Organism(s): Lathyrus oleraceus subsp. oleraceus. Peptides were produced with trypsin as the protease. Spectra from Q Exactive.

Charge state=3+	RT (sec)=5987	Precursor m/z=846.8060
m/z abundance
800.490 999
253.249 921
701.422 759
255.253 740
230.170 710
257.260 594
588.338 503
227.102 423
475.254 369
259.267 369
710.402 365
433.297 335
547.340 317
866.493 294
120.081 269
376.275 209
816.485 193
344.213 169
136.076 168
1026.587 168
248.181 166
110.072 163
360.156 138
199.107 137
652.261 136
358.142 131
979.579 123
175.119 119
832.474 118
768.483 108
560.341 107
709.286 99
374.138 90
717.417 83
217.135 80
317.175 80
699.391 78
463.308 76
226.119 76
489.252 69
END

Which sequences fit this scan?
[TMT6plex]-NMIIVP[Oxidation]EM[Oxidation]IGSIIGVYNGK[TMT6plex]
Est. probability: 0.99

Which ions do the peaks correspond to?
m/z 376.275: y1
m/z 433.297: y2
m/z 547.340: y3
m/z 710.402: y4
m/z 866.493: y6
m/z 979.579: y7
m/z 344.213: b1
m/z 475.254: b2
m/z 588.338: b3
m/z 701.422: b4
m/z 800.490: b5
m/z 560.341: a3
m/z 136.076: imm. Y
m/z 230.170: intact tag